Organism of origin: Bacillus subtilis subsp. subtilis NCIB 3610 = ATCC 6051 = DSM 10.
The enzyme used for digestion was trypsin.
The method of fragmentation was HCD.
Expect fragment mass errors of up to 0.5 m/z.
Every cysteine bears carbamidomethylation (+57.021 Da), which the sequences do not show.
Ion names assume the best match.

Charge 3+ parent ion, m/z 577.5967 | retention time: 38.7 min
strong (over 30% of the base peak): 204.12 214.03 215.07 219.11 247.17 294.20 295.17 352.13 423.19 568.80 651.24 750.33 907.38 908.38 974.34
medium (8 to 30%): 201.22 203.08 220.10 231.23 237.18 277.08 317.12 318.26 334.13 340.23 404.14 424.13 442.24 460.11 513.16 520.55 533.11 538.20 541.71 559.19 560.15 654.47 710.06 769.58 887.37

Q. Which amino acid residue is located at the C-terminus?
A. K (lysine).

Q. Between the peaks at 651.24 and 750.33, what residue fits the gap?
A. The step is 99.09; valine (V) has residue mass 99.07 and matches it.

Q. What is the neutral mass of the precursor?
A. 1729.768 Da, from (m/z − 1.00728) × 3.

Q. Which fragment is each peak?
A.
277.08 → b2-H2O
294.20 → y2
423.19 → y3
538.20 → y4
559.19 → a4
651.24 → y5
654.47 → y10 2+
750.33 → y6
887.37 → y7

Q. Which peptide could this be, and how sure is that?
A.
* FM[+15.9949]EYEQHVIDEFK, 99%